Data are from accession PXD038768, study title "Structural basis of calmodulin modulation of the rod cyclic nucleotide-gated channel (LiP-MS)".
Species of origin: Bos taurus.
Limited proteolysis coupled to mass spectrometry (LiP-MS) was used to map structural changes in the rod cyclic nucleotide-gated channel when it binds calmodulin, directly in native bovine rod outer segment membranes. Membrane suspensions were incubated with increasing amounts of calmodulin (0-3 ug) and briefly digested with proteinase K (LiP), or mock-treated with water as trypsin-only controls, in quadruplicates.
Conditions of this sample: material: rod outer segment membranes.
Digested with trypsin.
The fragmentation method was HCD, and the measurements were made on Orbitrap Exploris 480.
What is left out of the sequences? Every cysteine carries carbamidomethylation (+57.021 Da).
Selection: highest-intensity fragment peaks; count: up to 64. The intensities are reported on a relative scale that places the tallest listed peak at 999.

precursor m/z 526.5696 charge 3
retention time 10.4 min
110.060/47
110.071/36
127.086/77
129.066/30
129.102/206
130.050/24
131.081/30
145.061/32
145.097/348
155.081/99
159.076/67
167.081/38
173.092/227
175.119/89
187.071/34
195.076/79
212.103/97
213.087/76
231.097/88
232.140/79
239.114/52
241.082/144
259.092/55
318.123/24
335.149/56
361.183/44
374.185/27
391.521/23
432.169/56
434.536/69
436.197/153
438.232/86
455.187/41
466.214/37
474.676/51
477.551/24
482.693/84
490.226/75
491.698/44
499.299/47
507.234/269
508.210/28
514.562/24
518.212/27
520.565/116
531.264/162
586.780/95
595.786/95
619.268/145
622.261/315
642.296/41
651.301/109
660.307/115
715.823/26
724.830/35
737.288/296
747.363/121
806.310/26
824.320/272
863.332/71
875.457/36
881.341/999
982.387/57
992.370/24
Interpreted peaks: 175.119 y1, 232.140 y2, 361.183 y3, 490.226 y4, 619.268 y5, 747.363 y6, 374.185 y6++, 875.457 y7, 438.232 y7++, 531.264 y9++, 595.786 y10++, 660.307 y11++, 724.830 y12++, 259.092 b2, 586.780 y10-H2O++, 651.301 y11-H2O++, 715.823 y12-H2O++, 241.082 b2-H2O, 231.097 a2, 520.565 precursor-H2O+++
Sequence: EEEEGEKKEEEGR 99%
Formula: C62H100N18O30
Mass error: +1.1 ppm
Matched intensity: 27%
Bond coverage: 11 of 12
Taxon: Bos taurus